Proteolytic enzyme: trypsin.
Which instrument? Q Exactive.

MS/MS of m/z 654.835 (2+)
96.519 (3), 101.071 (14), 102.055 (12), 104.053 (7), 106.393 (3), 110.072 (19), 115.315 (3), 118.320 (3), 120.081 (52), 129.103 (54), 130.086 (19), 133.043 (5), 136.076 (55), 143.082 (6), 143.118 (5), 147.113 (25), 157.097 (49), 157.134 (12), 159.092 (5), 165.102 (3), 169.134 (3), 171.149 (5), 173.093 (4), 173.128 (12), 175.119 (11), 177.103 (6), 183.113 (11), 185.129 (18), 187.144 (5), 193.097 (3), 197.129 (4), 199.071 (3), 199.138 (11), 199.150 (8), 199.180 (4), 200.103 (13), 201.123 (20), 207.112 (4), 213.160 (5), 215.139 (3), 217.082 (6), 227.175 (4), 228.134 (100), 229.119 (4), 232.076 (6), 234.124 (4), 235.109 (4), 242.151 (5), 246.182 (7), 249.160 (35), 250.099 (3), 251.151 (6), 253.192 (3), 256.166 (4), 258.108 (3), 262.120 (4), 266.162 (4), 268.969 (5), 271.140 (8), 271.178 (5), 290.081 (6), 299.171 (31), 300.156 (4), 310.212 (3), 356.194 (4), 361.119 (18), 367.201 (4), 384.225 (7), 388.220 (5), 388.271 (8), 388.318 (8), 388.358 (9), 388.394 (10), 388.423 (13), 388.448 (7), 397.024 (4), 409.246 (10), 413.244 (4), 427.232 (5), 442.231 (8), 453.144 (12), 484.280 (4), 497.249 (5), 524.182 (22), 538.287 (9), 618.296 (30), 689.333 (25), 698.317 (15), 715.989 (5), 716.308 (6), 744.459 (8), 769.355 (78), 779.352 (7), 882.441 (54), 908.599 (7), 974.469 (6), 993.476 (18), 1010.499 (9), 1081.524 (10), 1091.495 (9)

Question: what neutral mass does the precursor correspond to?
Multiplying (m/z − 1.00728) by 2 gives a neutral mass of 1307.655 Da.

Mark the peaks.
228.134 b2; 769.355 y6; 136.076 immonium Y; 129.103 a1; 882.441 y7; 157.097 b1; 299.171 b3; 147.113 y1; 524.182 int AC[Carbamidomethyl]EY; 130.086 y1-NH3; 185.129 int IA; 993.476 y8-NH3; 361.119 int AC[Carbamidomethyl]E; 698.317 y5; 101.071 immonium Q; 200.103 int AQ; 157.134 int IA-CO; 102.055 immonium E; 453.144 int C[Carbamidomethyl]EY; 1081.524 y9; 409.246 y3; 1010.499 y8; 538.287 y4; 271.140 int AAQ; 384.225 int AAQI; 246.182 y2; 290.081 int C[Carbamidomethyl]E; 143.082 int AA; 232.076 int AC[Carbamidomethyl]; 271.178 a3; 242.151 int QI; 427.232 b4; 133.043 immonium C(cam)

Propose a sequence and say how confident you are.
[Carbamyl]-LAAQIAC[Carbamidomethyl]EYVK (confidence 0.90)

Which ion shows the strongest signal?
The peak at m/z 228.134 is assigned to b2, which represents the first 2 residues (LA), charge 1+.